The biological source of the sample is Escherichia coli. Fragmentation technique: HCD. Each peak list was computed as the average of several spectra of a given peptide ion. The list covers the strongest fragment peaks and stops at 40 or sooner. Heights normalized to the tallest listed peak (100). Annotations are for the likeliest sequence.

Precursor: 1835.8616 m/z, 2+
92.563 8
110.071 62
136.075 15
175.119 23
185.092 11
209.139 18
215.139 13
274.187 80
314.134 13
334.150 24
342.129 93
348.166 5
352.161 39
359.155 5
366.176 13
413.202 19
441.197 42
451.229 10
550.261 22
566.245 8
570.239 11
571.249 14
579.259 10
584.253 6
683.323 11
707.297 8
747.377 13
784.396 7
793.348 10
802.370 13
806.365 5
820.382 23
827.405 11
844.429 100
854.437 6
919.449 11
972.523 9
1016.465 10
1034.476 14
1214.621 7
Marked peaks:
175.12,y1+ +R
274.19,y2+ +V
747.38,y6+
844.43,y7+ +P
972.52,y8+ +K
1214.62,y10+ +NQ
584.25,b5+
683.32,b6+ +V
820.38,b7+ +H
919.45,b8+ +V
1034.48,b9+ +D
827.41,y7-NH3+
566.25,b5-H2O+
802.37,b7-H2O+
1016.47,b9-H2O+
215.14,a2+
342.13,internal PDE
348.17,internal EVH-H2O
352.16,internal HVD
366.18,internal EVH
441.20,internal PDEV
451.23,internal VHVD
571.25,internal PPFND
110.07,Imm-H
136.08,Imm-Y
Candidates, best first:
- EIPDEVHVDPYLCTYYYEINNQKPPFNDVR (confidence 90%)
Formula: C167H240N40O52S | Monoisotopic mass: 3669.7086 Da | Intensity explained: 79% | Protein: Periplasmic oligopeptide-binding protein OppA (oppA, P23843) | Protein positions: 285-314 | Protein's organism: Escherichia coli | Residues the ladder does not order: E1-E5, P10-N20, N21-Q22, P25-D28